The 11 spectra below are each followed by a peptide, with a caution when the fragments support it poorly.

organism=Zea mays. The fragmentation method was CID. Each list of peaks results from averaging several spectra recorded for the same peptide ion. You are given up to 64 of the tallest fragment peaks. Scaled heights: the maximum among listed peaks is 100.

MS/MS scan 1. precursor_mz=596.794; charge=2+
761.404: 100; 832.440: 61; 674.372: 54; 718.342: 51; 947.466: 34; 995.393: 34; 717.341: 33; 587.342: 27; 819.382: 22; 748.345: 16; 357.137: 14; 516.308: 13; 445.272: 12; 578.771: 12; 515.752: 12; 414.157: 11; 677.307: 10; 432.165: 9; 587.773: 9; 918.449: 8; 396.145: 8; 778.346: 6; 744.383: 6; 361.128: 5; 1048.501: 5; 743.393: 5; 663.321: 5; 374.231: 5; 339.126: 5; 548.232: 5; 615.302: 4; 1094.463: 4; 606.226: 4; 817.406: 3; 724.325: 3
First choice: GSTDASSAAAQVK - 99%
Mods: none; Intensity explained: 60%
Labelled peaks: [(361.128, "b4"), (374.231, "y3"), (414.157, "b5-H2O"), (432.165, "b5"), (445.272, "y4"), (515.752, "y11-H2O²⁺"), (516.308, "y5"), (587.342, "y6"), (587.773, "precursor-H2O²⁺"), (606.226, "b7"), (674.372, "y7"), (743.393, "y8-H2O"), (744.383, "y8-NH3"), (761.404, "y8"), (832.440, "y9"), (947.466, "y10"), (1048.501, "y11")]

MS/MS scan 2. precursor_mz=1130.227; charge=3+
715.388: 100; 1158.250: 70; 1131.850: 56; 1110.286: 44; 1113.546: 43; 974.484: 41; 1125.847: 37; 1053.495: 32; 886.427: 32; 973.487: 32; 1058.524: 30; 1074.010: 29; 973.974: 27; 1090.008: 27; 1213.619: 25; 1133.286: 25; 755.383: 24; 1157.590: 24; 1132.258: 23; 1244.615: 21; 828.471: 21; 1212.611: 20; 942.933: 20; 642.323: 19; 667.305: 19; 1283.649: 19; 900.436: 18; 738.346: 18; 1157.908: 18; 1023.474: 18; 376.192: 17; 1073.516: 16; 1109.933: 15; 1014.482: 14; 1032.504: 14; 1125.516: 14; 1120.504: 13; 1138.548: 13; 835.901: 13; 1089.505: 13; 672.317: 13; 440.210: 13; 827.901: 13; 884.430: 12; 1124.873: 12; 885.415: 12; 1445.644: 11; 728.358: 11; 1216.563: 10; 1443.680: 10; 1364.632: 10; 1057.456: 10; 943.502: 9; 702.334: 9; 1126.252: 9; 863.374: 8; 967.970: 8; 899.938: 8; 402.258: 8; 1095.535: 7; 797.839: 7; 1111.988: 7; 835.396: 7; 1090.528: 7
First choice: ELVNDLAMQVVAC[Carbamidomethyl]PQVDYVSVDDIPESVVGK - 90%
Mods: carbamidomethylation on C13; Intensity explained: 43%
Labelled peaks: [(440.210, "PQVD internal"), (702.334, "PQVDYV internal"), (715.388, "y7"), (755.383, "b7"), (828.471, "y8"), (886.427, "b8"), (943.502, "y9"), (973.487, "y18²⁺"), (973.974, "y18²⁺ M+1"), (974.484, "y18²⁺ M+2"), (1014.482, "b9"), (1053.495, "y19²⁺"), (1058.524, "y10"), (1095.535, "b10-H2O"), (1113.546, "b10"), (1138.548, "y21²⁺"), (1157.590, "y11"), (1212.611, "b11"), (1213.619, "b11 M+1"), (1244.615, "y12"), (1283.649, "b12"), (1443.680, "b13")]

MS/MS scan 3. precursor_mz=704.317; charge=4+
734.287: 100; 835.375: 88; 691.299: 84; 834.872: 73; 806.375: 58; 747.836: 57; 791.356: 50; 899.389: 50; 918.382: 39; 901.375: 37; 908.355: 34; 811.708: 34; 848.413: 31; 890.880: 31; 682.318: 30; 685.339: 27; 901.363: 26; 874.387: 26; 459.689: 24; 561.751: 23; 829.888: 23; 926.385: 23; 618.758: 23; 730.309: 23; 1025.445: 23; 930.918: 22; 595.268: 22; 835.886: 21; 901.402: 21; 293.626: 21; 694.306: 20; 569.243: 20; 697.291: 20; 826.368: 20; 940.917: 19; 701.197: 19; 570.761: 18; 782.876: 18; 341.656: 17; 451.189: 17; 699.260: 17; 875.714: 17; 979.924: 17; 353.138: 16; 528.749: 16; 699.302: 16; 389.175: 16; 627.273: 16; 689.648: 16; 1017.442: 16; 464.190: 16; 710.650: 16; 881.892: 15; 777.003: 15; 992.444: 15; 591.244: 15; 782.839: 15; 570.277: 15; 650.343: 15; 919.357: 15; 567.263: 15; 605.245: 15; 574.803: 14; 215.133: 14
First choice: GPDFTSEPSVESSIQNNVEDSSSHHK - 99%
Mods: none; Intensity explained: 50%
Labelled peaks: [(341.656, "y6²⁺"), (605.245, "b6"), (618.758, "y11-NH3²⁺"), (627.273, "y11²⁺"), (682.318, "y6"), (691.299, "y12²⁺"), (694.306, "y19³⁺"), (734.287, "b7"), (747.836, "y13²⁺"), (782.839, "y14-NH3²⁺"), (791.356, "y14²⁺"), (826.368, "y15-NH3²⁺"), (834.872, "y15²⁺"), (835.375, "y15²⁺ M+1"), (835.886, "y15²⁺ M+2"), (890.880, "y16-NH3²⁺"), (899.389, "y16²⁺"), (908.355, "y8-H2O"), (918.382, "b9"), (926.385, "y8"), (992.444, "y18²⁺"), (1017.442, "b10"), (1025.445, "y9")]

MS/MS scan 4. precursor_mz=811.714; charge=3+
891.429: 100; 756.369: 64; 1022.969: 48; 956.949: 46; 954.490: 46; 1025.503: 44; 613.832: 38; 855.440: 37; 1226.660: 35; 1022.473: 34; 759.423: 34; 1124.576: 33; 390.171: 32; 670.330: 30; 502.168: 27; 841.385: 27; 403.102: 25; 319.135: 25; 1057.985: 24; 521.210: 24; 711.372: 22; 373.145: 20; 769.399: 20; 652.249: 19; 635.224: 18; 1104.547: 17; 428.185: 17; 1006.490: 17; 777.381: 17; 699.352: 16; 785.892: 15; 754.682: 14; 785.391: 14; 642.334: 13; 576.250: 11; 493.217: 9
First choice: GNFAMMPDAHASVVGAMTHSFVR - 90%
Mods: none; Intensity explained: 45%
Labelled peaks: [(319.135, "b3"), (373.145, "b4-NH3"), (390.171, "b4"), (493.217, "a5"), (521.210, "b5"), (635.224, "b6-NH3"), (652.249, "b6"), (754.682, "y21³⁺"), (785.391, "y15²⁺"), (785.892, "y15²⁺ M+1"), (891.429, "y17²⁺"), (956.949, "y18²⁺"), (1022.473, "y19²⁺"), (1022.969, "y19²⁺ M+1"), (1057.985, "y20²⁺"), (1104.547, "y10")]

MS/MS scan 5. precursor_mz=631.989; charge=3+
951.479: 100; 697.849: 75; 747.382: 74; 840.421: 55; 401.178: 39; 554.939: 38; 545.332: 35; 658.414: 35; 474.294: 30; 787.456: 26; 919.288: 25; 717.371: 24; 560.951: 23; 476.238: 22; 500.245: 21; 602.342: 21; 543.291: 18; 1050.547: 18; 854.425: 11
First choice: DVWVMNVVPHDGPSTLK - 99%
Mods: none; Intensity explained: 67%
Labelled peaks: [(401.178, "b3"), (476.238, "y9²⁺"), (500.245, "b4"), (602.342, "y6"), (697.849, "y13²⁺"), (717.371, "y7"), (747.382, "y14²⁺"), (840.421, "y15²⁺"), (854.425, "y8"), (951.479, "y9"), (1050.547, "y10")]

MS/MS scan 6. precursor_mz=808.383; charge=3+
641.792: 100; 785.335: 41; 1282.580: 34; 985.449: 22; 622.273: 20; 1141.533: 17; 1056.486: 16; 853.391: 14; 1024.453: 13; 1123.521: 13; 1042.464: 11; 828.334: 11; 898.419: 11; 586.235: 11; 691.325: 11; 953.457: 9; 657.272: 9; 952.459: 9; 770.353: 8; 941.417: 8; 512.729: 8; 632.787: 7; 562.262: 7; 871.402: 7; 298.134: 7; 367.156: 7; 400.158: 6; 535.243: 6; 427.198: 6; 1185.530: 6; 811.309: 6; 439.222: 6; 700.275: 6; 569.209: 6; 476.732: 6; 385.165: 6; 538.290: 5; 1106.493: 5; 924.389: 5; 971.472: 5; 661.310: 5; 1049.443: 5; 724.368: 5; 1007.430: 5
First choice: GNPMWNQLTVPEASLYSWDSK - 99%
Mods: none; Intensity explained: 80%
Labelled peaks: [(298.134, "PEA internal"), (385.165, "PEAS internal"), (400.158, "b4"), (535.243, "y4"), (569.209, "b5-NH3"), (586.235, "b5"), (622.273, "y5"), (632.787, "y11-H2O²⁺"), (641.792, "y11²⁺"), (657.272, "PMWNQ internal"), (661.310, "PEASLY internal"), (691.325, "y12²⁺"), (700.275, "b6"), (770.353, "PMWNQL internal"), (785.335, "y6"), (811.309, "b7-NH3"), (828.334, "b7"), (898.419, "y7"), (924.389, "b8-NH3"), (941.417, "b8"), (985.449, "y8"), (1024.453, "b9-H2O"), (1042.464, "b9"), (1056.486, "y9"), (1123.521, "b10-H2O"), (1141.533, "b10"), (1185.530, "y10"), (1282.580, "y11")]

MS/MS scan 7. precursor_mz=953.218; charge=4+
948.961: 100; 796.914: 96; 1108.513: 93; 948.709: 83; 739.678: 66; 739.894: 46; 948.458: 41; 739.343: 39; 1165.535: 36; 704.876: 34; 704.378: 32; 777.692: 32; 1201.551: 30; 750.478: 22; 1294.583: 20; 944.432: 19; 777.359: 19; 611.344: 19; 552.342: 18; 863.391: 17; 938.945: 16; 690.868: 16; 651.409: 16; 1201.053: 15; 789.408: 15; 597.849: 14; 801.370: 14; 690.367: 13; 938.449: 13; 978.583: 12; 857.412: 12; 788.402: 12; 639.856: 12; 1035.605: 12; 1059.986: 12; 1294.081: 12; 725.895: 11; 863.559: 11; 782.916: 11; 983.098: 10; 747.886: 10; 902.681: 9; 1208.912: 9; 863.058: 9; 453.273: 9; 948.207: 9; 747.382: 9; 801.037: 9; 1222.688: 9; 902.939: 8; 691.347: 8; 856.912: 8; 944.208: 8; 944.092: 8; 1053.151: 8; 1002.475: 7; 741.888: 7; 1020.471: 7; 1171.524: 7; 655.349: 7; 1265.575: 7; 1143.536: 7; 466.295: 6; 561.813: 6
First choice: GKPVAVVVLDGWGEANPDQ[Deamidated]YNC[Carbamidomethyl]IHVAQ[Deamidated]TPVMDSLK - 40% or GKPVAVVVLDGWGEANPDQ[Deamidated]YN[Deamidated]C[Carbamidomethyl]IHVAQTPVMDSLK - 30% or GKPVAVVVLDGWGEAN[Deamidated]PDQYNC[Carbamidomethyl]IHVAQ[Deamidated]TPVMDSLK - 15% or GKPVAVVVLDGWGEAN[Deamidated]PDQYN[Deamidated]C[Carbamidomethyl]IHVAQTPVMDSLK - 10%
Labelled peaks (first sequence): [(453.273, "b5"), (466.295, "PVAVV internal"), (552.342, "b6"), (611.344, "b12²⁺"), (639.856, "b13²⁺"), (651.409, "b7"), (704.378, "b14²⁺"), (704.876, "b14²⁺ M+1"), (739.894, "b15²⁺"), (750.478, "b8"), (788.402, "b16-NH3²⁺"), (789.408, "y7"), (796.914, "b16²⁺"), (857.412, "y15²⁺"), (863.559, "b9"), (902.939, "b18²⁺"), (938.945, "y16²⁺"), (948.709, "precursor-H2O⁴⁺"), (948.961, "precursor-NH3⁴⁺"), (978.583, "b10"), (983.098, "y26³⁺"), (1002.475, "y9-NH3"), (1035.605, "b11"), (1143.536, "y31³⁺"), (1208.912, "y33³⁺")]

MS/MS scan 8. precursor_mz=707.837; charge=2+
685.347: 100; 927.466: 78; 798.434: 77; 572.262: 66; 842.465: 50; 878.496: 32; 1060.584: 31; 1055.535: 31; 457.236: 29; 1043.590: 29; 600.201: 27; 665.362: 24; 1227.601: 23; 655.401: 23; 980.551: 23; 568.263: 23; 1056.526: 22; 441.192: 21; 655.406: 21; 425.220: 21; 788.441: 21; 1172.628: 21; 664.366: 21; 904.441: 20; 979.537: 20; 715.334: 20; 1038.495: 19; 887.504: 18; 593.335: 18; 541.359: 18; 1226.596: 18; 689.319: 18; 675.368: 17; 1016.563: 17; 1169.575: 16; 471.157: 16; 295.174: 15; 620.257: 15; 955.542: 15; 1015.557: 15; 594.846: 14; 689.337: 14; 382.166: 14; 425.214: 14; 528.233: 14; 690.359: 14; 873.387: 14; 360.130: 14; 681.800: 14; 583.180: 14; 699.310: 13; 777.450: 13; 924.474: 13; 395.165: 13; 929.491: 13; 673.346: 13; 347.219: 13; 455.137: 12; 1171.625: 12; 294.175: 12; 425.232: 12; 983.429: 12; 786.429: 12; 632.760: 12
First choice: GMGNQELLDYFK - 99%
Mods: none; Intensity explained: 39%
Labelled peaks: [(294.175, "y2"), (360.130, "b4"), (457.236, "y3"), (471.157, "b5-NH3"), (572.262, "y4"), (600.201, "b6-NH3"), (685.347, "y5"), (699.310, "precursor-NH3²⁺"), (798.434, "y6"), (927.466, "y7"), (1038.495, "y8-NH3"), (1055.535, "y8"), (1056.526, "y8 M+1"), (1169.575, "y9"), (1226.596, "y10"), (1227.601, "y10 M+1")]

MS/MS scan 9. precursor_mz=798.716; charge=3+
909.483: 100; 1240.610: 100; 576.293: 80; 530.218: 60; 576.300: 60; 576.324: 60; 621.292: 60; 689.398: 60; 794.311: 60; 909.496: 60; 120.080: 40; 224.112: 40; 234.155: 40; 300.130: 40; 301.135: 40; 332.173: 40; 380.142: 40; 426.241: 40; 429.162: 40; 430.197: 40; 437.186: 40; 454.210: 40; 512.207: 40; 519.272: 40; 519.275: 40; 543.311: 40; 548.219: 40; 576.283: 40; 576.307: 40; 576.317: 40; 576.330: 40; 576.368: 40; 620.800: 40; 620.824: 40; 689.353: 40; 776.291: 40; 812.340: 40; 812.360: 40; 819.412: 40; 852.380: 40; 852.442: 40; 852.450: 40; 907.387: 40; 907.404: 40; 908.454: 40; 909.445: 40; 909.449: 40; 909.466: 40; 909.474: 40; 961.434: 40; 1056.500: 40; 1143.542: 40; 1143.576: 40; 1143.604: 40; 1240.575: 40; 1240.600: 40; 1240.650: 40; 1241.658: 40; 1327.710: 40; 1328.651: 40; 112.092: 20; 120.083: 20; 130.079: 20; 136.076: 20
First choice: ETTDTYTIAASPSFGYLGPSTSK - 90%
Mods: none; Intensity explained: 30%
Labelled peaks: [(120.080, "immonium F"), (136.076, "immonium Y"), (380.142, "DTY internal"), (429.162, "b4-H2O"), (519.275, "y5"), (530.218, "b5-H2O"), (548.219, "b5"), (576.300, "y6"), (620.824, "y12²⁺"), (689.398, "y7"), (794.311, "b7-H2O"), (812.340, "b7"), (852.450, "y8"), (907.404, "b8-H2O"), (909.466, "y9"), (1056.500, "y10"), (1143.576, "y11"), (1240.610, "y12")]

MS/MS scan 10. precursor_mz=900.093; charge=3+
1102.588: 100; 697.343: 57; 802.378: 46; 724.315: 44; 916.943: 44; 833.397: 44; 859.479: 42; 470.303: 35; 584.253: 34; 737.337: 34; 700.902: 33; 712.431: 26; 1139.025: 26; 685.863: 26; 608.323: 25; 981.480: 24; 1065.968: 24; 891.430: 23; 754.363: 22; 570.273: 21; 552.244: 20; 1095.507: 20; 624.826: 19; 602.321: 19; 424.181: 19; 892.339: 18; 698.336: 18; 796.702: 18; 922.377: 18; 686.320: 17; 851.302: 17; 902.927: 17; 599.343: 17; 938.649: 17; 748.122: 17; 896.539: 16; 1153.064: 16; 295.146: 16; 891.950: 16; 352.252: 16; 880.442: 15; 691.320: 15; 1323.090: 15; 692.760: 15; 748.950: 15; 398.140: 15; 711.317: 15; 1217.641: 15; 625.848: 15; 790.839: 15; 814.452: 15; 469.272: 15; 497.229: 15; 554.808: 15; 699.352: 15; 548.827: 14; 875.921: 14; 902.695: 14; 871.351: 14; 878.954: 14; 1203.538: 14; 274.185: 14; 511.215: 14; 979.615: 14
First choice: FFQEGQMNDASEVLGVIFEC[Carbamidomethyl]LHK - 90%
Mods: carbamidomethylation on C20; Intensity explained: 21%
Labelled peaks: [(295.146, "b2"), (552.244, "b4"), (599.343, "y10-H2O²⁺"), (608.323, "y10²⁺"), (686.320, "y5"), (737.337, "b6"), (833.397, "y6"), (981.480, "y17²⁺"), (1102.588, "y9")]

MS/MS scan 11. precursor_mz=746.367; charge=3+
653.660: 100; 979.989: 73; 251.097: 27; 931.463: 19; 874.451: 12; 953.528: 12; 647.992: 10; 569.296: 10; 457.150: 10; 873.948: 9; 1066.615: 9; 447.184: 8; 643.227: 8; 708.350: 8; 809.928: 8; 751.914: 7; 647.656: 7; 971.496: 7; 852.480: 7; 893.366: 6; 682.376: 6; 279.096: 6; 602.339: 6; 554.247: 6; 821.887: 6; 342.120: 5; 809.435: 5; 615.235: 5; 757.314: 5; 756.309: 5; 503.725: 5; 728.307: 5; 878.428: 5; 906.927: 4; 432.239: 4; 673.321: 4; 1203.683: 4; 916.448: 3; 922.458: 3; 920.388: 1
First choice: DYPDEDWLHLTGLIHDLGK - 99%
Mods: none; Intensity explained: 79%
Labelled peaks: [(251.097, "a2"), (279.096, "b2"), (342.120, "PDE internal"), (432.239, "y4"), (457.150, "PDED internal"), (569.296, "y5"), (602.339, "y11²⁺"), (643.227, "PDEDW internal"), (653.660, "y17³⁺"), (682.376, "y6"), (751.914, "y13²⁺"), (756.309, "PDEDWL internal"), (809.435, "y14²⁺"), (809.928, "y14²⁺ M+1"), (852.480, "y8"), (873.948, "y15²⁺"), (874.451, "y15²⁺ M+1"), (922.458, "y16-H2O²⁺"), (931.463, "y16²⁺"), (953.528, "y9"), (979.989, "y17²⁺"), (1066.615, "y10"), (1203.683, "y11")]